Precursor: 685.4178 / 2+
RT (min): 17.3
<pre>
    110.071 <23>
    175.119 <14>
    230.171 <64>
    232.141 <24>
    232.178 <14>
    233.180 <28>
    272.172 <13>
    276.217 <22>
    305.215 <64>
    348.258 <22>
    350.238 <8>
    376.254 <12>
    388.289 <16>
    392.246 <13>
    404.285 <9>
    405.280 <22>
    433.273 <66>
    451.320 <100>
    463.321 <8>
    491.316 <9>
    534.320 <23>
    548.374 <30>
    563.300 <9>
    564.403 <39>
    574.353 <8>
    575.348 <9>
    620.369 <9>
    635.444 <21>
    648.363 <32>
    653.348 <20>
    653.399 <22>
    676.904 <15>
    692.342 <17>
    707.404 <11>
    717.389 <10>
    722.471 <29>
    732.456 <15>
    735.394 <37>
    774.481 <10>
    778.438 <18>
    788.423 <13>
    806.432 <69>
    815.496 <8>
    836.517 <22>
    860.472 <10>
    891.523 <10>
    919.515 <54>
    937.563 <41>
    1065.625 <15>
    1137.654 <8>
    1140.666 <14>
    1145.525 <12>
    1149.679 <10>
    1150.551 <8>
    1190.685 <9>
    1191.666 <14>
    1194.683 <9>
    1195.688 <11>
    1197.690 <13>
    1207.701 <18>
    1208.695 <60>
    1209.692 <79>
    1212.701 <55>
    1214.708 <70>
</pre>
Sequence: [+304.2071]-QTNSALK[+304.2071] [almost certain, 99%]
Chemical formula: C47[13C]14H106N12[15N]4O18
Calculated mass: 1368.8222 Da
Mass error: -0.8 ppm
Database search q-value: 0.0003
Protein match: REST corepressor 1 (RCOR1, Q9UKL0)
Residues: 357-363
Neutral mass: 1368.821 Da
Assigned peaks:
<pre>
    110.071 <23> = none
    175.119 <14> = none
    230.171 <64> = none
    232.141 <24> = none
    232.178 <14> = none
    233.180 <28> = none
    272.172 <13> = none
    276.217 <22> = none
    305.215 <64> = tag ion
    348.258 <22> = none
    350.238 <8> = none
    376.254 <12> = none
    388.289 <16> = none
    392.246 <13> = none
    404.285 <9> = none
    405.280 <22> = a(1)+
    433.273 <66> = b(1)+
    451.320 <100> = y(1)+
    463.321 <8> = none
    491.316 <9> = none
    534.320 <23> = b(2)+
    548.374 <30> = none
    563.300 <9> = none
    564.403 <39> = y(2)+
    574.353 <8> = none
    575.348 <9> = none
    620.369 <9> = a(3)+
    635.444 <21> = y(3)+
    648.363 <32> = b(3)+
    653.348 <20> = none
    653.399 <22> = none
    676.904 <15> = precursor-NH3++
    692.342 <17> = none
    707.404 <11> = a(4)+
    717.389 <10> = b(4)-H2O+
    722.471 <29> = y(4)+
    732.456 <15> = none
    735.394 <37> = b(4)+
    774.481 <10> = none
    778.438 <18> = a(5)+
    788.423 <13> = b(5)-H2O+
    806.432 <69> = b(5)+
    815.496 <8> = none
    836.517 <22> = y(5)+
    860.472 <10> = none
    891.523 <10> = a(6)+
    919.515 <54> = b(6)+
    937.563 <41> = y(6)+
    1065.625 <15> = none
    1137.654 <8> = none
    1140.666 <14> = none
    1145.525 <12> = none
    1149.679 <10> = none
    1150.551 <8> = none
    1190.685 <9> = none
    1191.666 <14> = none
    1194.683 <9> = none
    1195.688 <11> = none
    1197.690 <13> = none
    1207.701 <18> = none
    1208.695 <60> = none
    1209.692 <79> = none
    1212.701 <55> = none
    1214.708 <70> = none
</pre>

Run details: Biological source: Homo sapiens. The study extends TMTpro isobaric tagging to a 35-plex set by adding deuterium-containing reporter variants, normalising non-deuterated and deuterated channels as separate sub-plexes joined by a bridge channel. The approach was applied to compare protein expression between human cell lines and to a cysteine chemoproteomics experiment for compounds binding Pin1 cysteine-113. Sample conditions: material: cells. Cleavage enzyme: trypsin. The fragmentation method was HCD.